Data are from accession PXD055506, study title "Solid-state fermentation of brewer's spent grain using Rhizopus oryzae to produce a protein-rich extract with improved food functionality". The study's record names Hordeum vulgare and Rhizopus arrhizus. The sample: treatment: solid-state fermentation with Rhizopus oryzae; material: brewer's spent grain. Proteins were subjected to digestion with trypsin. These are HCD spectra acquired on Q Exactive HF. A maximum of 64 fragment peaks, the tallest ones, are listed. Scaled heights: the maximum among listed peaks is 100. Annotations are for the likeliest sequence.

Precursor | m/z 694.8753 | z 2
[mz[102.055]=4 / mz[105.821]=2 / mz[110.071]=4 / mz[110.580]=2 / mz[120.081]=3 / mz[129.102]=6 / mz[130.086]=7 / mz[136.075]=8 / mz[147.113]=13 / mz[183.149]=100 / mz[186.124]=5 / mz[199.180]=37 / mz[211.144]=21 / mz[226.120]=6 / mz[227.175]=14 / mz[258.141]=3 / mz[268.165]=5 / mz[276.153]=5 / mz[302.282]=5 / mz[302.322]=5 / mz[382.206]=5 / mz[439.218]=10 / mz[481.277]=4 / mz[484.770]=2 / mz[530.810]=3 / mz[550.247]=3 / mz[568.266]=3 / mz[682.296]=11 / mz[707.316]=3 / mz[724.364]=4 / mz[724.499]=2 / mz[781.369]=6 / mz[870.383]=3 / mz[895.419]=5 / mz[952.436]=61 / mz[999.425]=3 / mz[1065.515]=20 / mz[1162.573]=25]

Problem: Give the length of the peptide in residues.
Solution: Residues: 12.

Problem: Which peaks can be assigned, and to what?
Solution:
mz,ion
147.113,y1 +K
276.153,y2 +E
439.218,y3 +Y
568.266,y4 +E
682.296,y5 +N
781.369,y6 +V
895.419,y7 +N
952.436,y8 +G
1065.515,y9 +I
1162.573,y10 +P
227.175,b2 +IL
129.102,y1-H2O
130.086,y1-NH3
258.141,y2-H2O
550.247,y4-H2O
199.180,a2
183.149,internal LP-CO
211.144,internal LP
268.165,internal PIG
382.206,internal PIGN
481.277,internal PIGNV
102.055,immonium E
136.075,immonium Y

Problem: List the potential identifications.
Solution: ILPIGNVNEYEK, probability 99%

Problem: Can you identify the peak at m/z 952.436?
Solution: Assignment for m/z 952.436: y8, i.e. the last 8 residues (GNVNEYEK), charge 1+.

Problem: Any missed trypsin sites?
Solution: Count: 0.